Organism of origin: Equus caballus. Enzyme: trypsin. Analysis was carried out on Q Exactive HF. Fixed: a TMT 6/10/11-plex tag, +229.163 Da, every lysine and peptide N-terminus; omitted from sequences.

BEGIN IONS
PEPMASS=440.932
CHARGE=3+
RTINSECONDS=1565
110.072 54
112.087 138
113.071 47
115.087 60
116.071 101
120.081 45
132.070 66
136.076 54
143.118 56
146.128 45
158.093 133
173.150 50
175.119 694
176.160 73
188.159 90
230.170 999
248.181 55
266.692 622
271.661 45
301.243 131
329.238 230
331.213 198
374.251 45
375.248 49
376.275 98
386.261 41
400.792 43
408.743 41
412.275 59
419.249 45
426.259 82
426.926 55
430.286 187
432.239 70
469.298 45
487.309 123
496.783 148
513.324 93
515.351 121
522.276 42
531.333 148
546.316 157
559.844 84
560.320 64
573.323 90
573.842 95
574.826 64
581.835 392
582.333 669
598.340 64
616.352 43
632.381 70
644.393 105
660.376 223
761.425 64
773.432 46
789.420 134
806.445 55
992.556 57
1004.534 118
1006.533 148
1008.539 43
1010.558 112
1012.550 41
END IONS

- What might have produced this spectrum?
  VTTEEKR - high

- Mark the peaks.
  175.119,y1
266.692,y2(2+)
331.213,y3(2+)
992.556,y6
496.783,y6(2+)
329.238,b1
430.286,b2
531.333,b3
660.376,b4
789.420,b5
573.842,b6(2+)
158.093,y1-NH3
515.351,y2-NH3
644.393,y3-NH3
773.432,y4-NH3
412.275,b2-H2O
513.324,b3-H2O
301.243,a1
632.381,a4
761.425,a5
469.298,int. EK-H2O
487.309,int. EK
598.340,int. EEK-H2O
616.352,int. EEK
112.087,imm. R-NH3
230.170,intact tag

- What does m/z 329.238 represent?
  It is b1 at m/z 329.238: the first residue (V), charge 1+.